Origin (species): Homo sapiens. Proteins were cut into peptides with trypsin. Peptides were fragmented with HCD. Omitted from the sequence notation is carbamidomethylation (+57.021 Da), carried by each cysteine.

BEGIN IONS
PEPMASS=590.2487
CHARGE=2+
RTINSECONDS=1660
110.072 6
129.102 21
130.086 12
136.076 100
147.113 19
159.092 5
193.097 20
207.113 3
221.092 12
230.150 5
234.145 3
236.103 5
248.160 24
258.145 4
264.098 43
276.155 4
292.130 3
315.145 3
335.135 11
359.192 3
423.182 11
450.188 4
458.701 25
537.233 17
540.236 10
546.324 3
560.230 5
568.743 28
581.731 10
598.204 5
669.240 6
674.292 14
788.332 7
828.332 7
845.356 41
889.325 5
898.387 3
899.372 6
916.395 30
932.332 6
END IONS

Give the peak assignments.
110.072 H immonium
129.102 y1-18
130.086 y1-17
136.076 Y immonium
147.113 y1
230.150 y2-18
236.103 a2
248.160 y2
264.098 b2
292.130 int YAG
335.135 b3
359.192 y3-18
423.182 y7^2
450.188 y8-17^2
458.701 y8^2
537.233 y4
540.236 y9^2
581.731 prec-17^2
674.292 y5
788.332 y6
828.332 y7-17
845.356 y7
898.387 y8-18
899.372 y8-17
916.395 y8
932.332 b8

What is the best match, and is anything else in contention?
[Carbamyl]-GYAGNHCETK
Probability: 99%

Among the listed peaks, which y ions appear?
y1, y2, y4, y5, y6, y7, y8 and y9.

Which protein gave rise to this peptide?
Lactadherin (MFGE8, Q08431), residues 60 to 69.

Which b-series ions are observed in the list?
b2, b3 and b8.

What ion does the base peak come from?
The ion Y immonium accounts for m/z 136.076: the immonium ion of tyrosine.